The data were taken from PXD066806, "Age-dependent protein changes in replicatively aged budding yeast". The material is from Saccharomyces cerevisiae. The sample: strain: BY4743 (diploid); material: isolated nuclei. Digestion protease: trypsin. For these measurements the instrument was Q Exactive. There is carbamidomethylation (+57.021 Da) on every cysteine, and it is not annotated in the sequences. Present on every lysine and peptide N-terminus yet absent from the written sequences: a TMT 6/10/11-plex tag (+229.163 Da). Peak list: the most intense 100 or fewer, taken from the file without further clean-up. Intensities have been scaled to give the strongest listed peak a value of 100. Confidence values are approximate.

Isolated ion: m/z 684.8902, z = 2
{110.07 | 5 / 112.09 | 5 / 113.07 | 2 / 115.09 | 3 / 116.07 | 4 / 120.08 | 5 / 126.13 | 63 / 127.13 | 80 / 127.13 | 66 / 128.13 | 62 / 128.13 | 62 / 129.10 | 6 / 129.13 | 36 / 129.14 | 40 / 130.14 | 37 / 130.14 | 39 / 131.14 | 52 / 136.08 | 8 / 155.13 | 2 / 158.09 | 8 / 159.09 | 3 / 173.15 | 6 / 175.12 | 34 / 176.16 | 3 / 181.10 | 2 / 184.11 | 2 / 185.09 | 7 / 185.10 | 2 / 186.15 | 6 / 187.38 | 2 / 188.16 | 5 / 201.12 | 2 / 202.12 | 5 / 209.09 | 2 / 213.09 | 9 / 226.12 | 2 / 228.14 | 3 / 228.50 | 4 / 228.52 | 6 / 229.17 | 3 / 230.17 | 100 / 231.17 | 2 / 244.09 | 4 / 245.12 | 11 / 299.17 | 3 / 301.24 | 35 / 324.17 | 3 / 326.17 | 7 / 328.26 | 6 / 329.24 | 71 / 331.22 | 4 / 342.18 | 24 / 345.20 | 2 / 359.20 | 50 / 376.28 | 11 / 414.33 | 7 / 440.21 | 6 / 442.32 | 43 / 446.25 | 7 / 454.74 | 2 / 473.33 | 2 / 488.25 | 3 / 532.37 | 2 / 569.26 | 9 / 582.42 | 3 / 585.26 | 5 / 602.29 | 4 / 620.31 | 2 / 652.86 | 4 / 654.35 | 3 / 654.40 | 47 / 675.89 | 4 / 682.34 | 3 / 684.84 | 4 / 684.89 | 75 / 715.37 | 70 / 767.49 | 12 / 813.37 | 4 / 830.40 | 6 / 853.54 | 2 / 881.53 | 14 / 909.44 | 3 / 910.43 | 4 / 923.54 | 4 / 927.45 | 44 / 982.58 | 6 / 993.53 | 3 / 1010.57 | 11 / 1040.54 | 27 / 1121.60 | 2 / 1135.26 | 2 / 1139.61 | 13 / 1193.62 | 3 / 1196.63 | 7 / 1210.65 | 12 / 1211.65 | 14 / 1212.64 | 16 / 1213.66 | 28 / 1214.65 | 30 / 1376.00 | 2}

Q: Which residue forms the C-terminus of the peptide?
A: R = arginine.

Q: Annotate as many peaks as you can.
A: 112.09 = imm. R-NH3 | 126.13 = reporter ion | 127.13 = reporter ion | 127.13 = reporter ion | 128.13 = reporter ion | 128.13 = reporter ion | 129.13 = reporter ion | 129.14 = reporter ion | 130.14 = reporter ion | 130.14 = reporter ion | 131.14 = reporter ion | 158.09 = y1-NH3+ | 175.12 = y1+ | 185.09 = internal PS | 213.09 = internal PD | 228.14 = internal LN | 230.17 = cleaved tag | 231.17 = cleaved tag 13C | 244.09 = internal NE | 245.12 = y2-NH3+ | 301.24 = a1+ | 326.17 = internal LPD | 329.24 = b1+ | 342.18 = y3-NH3+ | 359.20 = y3+ | 414.33 = a2+ | 440.21 = internal PDLN | 442.32 = b2+ | 488.25 = y4+ | 569.26 = internal PDLNE | 585.26 = y5-NH3+ | 602.29 = y5+ | 654.40 = b4+ | 675.89 = precursor-H2O++ | 684.89 = precursor++ | 715.37 = y6+ | 767.49 = b5+ | 813.37 = y7-NH3+ | 830.40 = y7+ | 853.54 = a6+ | 881.53 = b6+ | 909.44 = y8-H2O+ | 910.43 = y8-NH3+ | 927.45 = y8+ | 982.58 = a7+ | 1010.57 = b7+ | 1040.54 = y9+

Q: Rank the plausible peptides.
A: VLPDLNEPSR
Match probability: 0.99

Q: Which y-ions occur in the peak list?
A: y1, y3, y4, y5, y6, y7, y8 and y9.

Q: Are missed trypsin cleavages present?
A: No site was missed.